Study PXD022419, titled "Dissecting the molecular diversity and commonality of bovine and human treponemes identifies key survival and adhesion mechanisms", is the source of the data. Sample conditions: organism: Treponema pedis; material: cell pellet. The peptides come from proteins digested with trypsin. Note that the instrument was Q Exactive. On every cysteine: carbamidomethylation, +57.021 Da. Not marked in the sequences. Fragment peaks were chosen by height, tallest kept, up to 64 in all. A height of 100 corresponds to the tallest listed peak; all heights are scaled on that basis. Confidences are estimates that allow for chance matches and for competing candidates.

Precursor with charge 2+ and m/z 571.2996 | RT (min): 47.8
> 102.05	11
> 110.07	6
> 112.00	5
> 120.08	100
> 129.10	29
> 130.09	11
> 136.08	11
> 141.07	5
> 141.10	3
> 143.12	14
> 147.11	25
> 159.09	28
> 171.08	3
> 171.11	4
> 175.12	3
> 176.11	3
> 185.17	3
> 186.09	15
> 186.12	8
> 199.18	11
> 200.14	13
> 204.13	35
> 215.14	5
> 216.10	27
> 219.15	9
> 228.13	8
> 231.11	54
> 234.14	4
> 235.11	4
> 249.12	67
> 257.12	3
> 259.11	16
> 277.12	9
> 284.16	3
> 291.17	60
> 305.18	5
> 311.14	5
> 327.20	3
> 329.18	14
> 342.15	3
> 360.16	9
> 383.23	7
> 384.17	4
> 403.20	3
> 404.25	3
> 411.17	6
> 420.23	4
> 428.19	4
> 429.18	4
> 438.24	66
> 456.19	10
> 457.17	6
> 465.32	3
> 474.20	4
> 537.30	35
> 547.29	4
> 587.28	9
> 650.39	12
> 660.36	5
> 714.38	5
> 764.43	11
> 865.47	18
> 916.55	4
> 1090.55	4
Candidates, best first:
#1 EFTNLVFSGK | 99%
Calculated monoisotopic mass: 1140.5815 Da; Precursor mass error: +2.7 ppm; Cleavages seen: 8 of 9; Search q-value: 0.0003; Order not shown by the fragments: E1-F2
Interpreted peaks: 120.08 -> imm F | 249.12 -> a(2) | 438.24 -> y(4) | 291.17 -> y(3) | 204.13 -> y(2) | 537.30 -> y(5) | 129.10 -> y(1)-H2O | 216.10 -> int TN | 147.11 -> y(1) | 865.47 -> y(8) | 259.11 -> b(2)-H2O | 329.18 -> int TNL | 200.14 -> int NL-CO | 650.39 -> y(6) | 102.05 -> a(1) | 764.43 -> y(7) | 130.09 -> y(1)-NH3 | 587.28 -> b(5)-H2O | 360.16 -> b(3)-H2O | 277.12 -> b(2) | 186.12 -> y(2)-H2O | 228.13 -> int NL | 235.11 -> int FS | 420.23 -> y(4)-H2O | 474.20 -> b(4)-H2O | 327.20 -> int NLV